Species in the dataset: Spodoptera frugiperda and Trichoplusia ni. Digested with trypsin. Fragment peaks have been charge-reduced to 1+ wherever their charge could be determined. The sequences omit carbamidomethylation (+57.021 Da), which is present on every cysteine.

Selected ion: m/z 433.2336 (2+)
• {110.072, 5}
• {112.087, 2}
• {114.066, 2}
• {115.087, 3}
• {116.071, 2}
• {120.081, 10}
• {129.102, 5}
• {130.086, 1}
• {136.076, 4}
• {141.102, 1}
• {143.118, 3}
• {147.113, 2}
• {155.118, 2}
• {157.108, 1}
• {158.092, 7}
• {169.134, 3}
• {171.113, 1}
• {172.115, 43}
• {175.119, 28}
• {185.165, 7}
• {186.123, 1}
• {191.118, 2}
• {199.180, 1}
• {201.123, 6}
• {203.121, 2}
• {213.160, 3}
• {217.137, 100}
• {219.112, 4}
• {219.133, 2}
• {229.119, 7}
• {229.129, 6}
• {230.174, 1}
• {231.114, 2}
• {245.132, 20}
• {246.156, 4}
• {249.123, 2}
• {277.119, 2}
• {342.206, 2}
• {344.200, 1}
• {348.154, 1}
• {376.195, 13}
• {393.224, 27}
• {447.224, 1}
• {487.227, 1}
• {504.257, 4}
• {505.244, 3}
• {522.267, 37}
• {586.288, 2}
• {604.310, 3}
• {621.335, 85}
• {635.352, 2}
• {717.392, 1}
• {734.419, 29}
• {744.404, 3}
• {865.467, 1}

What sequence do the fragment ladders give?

Precursor record: m/z 433.2336 | charge 2+ | neutral mass 864.453 Da.

y fragments, read from the C-terminus, starting with one water and one proton (19.018):
y1 175.119: +156.101 = R
y2 246.156: +71.037 = A
y3 393.224: +147.068 = F
y4 522.267: +129.043 = E
y5 621.335: +99.068 = V
y6 734.419: +113.084 = L/I
Whole peptide (MH+) minus the last y ion: 131.04 = M

b ions, from the N-terminus, starting at a proton (1.007):
b2 245.132: +244.125 = a gap that may be F + P, or L/I + M (this step gives no order)
b3 344.200: +99.068 = V

Sequence matched: MLVEFAR (theoretical mass 864.453 Da). Note that the steps do not separate L from I.

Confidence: 99%
Matched peaks: imm. R-NH3 (112.09); imm. F (120.08); y1-H2O (157.11); y1-NH3 (158.09); y1 (175.12); internal LV-CO (185.17); internal FA-CO (191.12); internal VE-CO (201.12); internal LV (213.16); a2 (217.14); internal FA (219.11); internal VE (229.12); y2-NH3 (229.13); b2 (245.13); y2 (246.16); internal EF-CO (249.12); internal EF (277.12); b3 (344.20); internal EFA (348.15); y3-NH3 (376.20); y3 (393.22); internal VEFA (447.22); y4-H2O (504.26); y4-NH3 (505.24); y4 (522.27); y5-NH3 (604.31); y5 (621.34); y6-NH3 (717.39); y6 (734.42)